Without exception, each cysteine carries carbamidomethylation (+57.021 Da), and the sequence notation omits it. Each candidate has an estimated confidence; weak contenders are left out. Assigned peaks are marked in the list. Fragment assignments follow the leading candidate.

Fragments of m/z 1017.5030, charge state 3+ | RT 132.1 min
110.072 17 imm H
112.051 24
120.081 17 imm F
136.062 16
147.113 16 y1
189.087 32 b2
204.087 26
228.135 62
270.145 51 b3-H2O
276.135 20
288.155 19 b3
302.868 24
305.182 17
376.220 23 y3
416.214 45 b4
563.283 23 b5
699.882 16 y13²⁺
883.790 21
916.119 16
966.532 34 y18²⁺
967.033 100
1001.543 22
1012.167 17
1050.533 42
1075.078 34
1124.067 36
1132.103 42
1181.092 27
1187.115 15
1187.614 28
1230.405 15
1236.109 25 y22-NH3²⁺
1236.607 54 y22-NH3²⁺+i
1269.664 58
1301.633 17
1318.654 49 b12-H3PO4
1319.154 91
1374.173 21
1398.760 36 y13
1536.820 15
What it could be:
  TSVQFQNFS(+79.97)PTVVHPGDLQTQLAVQTK | fairly confident
Source protein: AP-2 complex subunit alpha-1 (AP2A1, O95782); Location: 784-810; Species: Homo sapiens; Residues whose order the peaks leave open: T1-S2, Q6-S9, P10-H14, P15-V24, Q25-T26

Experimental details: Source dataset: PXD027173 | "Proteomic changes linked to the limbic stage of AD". The biological source of the sample is Homo sapiens. Postmortem brain regions affected in the limbic stage of Alzheimer's disease (Braak III-IV) were compared with control brains by global proteomics, acetylation stoichiometry and phosphoproteomics. The regions are total hippocampus, CA1, entorhinal cortex and perirhinal cortex. Only 7 runs are deposited here, all from Alzheimer's disease tissue, mostly phosphoproteome runs. Experimental condition: material: brain tissue, entorhinal cortex; clinical group: Alzheimer's disease (Braak stage III-IV); extract: Fe(III)-IMAC phosphopeptide enrichment. Enzyme: trypsin. Setup: Q Exactive HF, HCD.